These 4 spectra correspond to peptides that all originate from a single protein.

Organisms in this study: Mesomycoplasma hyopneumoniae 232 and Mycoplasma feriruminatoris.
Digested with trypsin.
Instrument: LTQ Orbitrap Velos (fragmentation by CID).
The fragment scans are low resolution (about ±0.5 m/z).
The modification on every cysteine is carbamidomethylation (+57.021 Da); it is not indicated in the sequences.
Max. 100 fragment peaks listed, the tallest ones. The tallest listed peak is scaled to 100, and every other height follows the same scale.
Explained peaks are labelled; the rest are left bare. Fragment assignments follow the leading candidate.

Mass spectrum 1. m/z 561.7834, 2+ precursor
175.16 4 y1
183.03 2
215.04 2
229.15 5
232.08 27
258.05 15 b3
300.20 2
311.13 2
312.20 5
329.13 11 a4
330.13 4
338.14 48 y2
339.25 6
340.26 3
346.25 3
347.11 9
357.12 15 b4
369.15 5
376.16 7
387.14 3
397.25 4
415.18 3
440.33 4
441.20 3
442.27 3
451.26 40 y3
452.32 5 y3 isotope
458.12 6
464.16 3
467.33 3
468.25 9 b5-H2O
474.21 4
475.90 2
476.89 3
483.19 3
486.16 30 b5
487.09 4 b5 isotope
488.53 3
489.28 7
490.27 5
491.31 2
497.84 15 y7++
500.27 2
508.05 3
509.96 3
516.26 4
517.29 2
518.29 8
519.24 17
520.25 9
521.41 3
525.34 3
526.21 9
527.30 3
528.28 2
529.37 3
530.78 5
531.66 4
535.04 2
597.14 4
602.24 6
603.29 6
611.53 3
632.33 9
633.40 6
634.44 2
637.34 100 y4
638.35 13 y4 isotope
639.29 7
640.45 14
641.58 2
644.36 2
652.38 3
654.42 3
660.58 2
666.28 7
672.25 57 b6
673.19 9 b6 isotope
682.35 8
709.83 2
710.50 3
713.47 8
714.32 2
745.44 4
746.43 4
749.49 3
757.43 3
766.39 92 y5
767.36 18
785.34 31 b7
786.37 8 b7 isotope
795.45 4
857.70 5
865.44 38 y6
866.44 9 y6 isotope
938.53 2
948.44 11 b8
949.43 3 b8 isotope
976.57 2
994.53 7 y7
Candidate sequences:
#1 GAEVEWIYR: 99%

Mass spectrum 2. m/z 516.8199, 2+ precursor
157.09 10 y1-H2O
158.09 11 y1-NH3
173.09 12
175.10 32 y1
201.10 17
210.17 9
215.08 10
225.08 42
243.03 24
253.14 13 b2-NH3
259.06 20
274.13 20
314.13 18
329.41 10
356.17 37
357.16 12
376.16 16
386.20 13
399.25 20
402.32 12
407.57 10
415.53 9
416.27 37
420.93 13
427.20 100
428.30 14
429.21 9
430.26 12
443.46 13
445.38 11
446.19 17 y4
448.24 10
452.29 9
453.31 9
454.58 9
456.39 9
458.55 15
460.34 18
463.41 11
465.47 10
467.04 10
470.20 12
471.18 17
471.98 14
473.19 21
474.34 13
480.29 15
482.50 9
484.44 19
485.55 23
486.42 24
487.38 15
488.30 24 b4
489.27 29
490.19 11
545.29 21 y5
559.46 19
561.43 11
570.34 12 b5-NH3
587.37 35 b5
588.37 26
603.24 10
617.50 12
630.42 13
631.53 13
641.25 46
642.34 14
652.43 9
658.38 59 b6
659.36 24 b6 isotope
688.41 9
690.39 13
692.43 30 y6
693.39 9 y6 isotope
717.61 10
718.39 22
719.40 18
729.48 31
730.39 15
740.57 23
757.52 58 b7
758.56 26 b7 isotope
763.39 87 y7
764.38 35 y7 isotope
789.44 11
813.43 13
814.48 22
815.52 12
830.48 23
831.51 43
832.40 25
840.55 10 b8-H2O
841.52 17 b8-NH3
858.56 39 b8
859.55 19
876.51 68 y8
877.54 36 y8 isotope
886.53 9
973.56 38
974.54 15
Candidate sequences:
#1 RLAFVAVTR: 99%

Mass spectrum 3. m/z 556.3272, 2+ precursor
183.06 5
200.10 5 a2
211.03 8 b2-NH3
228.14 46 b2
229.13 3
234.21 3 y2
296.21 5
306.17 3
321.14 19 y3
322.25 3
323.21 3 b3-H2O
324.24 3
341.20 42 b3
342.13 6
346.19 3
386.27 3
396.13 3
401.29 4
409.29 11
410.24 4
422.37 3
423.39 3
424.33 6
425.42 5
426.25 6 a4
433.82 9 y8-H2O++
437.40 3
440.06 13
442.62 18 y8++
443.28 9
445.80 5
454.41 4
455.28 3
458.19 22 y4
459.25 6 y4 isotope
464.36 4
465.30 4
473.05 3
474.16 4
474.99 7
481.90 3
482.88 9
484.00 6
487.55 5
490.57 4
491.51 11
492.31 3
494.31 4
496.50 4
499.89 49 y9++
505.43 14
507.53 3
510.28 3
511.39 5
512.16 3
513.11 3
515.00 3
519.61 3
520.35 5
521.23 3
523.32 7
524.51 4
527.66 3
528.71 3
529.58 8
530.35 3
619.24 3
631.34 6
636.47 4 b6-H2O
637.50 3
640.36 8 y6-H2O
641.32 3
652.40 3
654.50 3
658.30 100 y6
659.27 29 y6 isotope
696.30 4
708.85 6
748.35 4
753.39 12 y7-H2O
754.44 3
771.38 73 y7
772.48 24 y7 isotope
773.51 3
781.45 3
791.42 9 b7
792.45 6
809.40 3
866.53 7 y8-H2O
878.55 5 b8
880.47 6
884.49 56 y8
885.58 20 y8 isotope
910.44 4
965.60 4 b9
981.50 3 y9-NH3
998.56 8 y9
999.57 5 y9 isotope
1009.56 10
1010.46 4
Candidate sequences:
#1 INLLTVHSSK: 99%

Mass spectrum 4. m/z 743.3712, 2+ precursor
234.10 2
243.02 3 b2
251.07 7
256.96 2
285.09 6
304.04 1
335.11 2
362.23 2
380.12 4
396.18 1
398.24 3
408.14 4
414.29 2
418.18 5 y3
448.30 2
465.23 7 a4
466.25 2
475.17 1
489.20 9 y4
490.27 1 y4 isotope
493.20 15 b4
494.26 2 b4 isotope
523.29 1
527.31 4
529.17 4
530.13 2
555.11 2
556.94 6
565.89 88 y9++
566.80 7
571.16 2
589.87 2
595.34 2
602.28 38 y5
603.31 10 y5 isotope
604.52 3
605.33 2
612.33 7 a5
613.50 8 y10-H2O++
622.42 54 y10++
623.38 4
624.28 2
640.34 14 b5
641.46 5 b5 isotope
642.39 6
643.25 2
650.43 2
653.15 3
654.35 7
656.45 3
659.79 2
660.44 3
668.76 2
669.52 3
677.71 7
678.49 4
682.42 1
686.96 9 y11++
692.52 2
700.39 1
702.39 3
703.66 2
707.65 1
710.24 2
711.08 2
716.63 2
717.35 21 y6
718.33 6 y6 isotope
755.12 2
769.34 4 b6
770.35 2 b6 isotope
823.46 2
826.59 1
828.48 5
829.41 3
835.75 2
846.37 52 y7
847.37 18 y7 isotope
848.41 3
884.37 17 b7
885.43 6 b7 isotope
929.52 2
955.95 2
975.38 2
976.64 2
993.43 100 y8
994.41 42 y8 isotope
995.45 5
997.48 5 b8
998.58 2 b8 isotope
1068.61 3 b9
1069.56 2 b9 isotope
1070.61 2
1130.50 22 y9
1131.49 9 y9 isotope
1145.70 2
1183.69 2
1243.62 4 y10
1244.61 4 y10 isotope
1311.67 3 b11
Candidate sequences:
#1 IEIHFEDLANER: 99%

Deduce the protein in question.
DNA 3'-5' helicase (pcrA, Q600N7, Mesomycoplasma hyopneumoniae).

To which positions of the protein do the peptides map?
IEIHFEDLANER (345-356), GAEVEWIYR (357-365), INLLTVHSSK (596-605), RLAFVAVTR (641-649).

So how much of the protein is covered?
Covered residues: 40/769 (5%).